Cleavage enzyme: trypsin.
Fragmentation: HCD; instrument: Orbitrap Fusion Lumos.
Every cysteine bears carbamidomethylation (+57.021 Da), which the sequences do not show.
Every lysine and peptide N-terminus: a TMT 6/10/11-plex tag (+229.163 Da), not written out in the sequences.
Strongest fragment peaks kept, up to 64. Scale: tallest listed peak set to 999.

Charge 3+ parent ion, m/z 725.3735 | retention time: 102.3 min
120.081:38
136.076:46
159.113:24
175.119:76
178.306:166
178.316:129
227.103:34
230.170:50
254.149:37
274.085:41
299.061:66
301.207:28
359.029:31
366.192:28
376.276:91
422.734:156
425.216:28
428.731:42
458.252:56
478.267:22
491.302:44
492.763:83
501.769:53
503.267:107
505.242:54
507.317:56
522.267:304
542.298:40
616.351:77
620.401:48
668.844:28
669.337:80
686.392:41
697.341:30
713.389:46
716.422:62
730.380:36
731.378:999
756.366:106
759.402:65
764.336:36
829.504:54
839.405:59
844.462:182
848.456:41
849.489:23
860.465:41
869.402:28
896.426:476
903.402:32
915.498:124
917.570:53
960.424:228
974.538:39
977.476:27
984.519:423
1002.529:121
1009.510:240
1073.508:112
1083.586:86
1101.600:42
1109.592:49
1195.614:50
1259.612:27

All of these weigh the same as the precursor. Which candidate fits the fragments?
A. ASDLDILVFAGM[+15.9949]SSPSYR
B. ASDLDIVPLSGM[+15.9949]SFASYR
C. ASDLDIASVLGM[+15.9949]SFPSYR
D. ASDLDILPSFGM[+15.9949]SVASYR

C, i.e. ASDLDIASVLGM[+15.9949]SFPSYR.

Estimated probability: 99%
Labelled peaks: 731.378 (b5) | 896.426 (y8-CH4SO) | 984.519 (b8-H2O) | 522.267 (y4) | 1009.510 (y9-CH4SO) | 960.424 (y8) | 844.462 (b6) | 915.498 (b7) | 1002.529 (b8) | 1073.508 (y9) | 503.267 (b3) | 756.366 (y6) | 1083.586 (b9-H2O) | 669.337 (y5) | 616.351 (b4) | 175.119 (y1) | 839.405 (y7-CH4SO) | 505.242 (y4-NH3) | 230.170 (cleaved tag) | 1195.614 (y11-CH4SO) | 136.076 (Y immonium) | 1101.600 (b9) | 974.538 (a8) | 120.081 (F immonium) | 903.402 (y7) | 301.207 (b1) | 425.216 (y3) | 1259.612 (y11)